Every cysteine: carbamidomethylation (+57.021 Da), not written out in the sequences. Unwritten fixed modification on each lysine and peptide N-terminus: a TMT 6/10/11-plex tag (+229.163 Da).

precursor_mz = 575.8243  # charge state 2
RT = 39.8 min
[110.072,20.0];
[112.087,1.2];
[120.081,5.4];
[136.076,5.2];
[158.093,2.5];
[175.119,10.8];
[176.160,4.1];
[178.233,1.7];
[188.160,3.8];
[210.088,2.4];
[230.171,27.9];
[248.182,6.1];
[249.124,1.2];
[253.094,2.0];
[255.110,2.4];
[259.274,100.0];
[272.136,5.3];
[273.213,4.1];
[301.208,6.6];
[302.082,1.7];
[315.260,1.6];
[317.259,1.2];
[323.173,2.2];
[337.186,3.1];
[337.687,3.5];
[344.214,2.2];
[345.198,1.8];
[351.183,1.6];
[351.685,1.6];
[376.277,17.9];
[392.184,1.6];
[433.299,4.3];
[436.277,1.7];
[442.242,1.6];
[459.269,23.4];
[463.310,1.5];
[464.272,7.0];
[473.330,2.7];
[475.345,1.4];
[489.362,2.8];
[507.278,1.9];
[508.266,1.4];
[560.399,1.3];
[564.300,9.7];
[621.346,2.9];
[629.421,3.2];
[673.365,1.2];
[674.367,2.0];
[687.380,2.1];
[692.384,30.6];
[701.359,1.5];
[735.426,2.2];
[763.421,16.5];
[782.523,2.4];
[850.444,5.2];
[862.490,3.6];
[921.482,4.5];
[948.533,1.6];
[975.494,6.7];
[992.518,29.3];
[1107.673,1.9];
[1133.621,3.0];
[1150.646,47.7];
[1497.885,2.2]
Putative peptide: AYLN[+0.9840]AVNR, probability 0.99
PTMs: deamidation on N4; Chemical formula: C48[13C]4H84N13[15N]O15; Theoretical neutral mass: 1149.6345 Da; Mass error: -0.4 ppm; Intensity explained: 43%; Bonds covered: 6 of 7; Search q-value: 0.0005; Protein match: 2-isopropylmalate synthase (leuA, P94565); Residues: 492-499; Protein's organism: Bacillus subtilis; Observed mass: 1149.634 Da; Residues the ladder does not order: L3-N4
Fragment assignments: 1150.646 -> p; 692.384 -> b4; 230.171 -> tag ion; 459.269 -> y4; 763.421 -> b5; 175.119 -> y1; 464.272 -> b2; 301.208 -> b1; 272.136 -> y2-NH3; 136.076 -> imm Y; 850.444 -> y7; 273.213 -> a1; 862.490 -> b6; 158.093 -> y1-NH3; 735.426 -> a5; 687.380 -> y6; 674.367 -> b4-H2O; 436.277 -> a2; 442.242 -> y4-NH3; 392.184 -> int YLN[+0.9840]; 112.087 -> imm R-NH3

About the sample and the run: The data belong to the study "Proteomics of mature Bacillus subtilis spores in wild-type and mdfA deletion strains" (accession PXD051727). Sampled organism(s): Bacillus subtilis PY79. Conditions of this sample: strain: PY79; material: mature spores; extract: high pH reversed-phase peptide fraction; fraction: 3. The digest was prepared with trypsin. For these measurements the instrument was Orbitrap Fusion.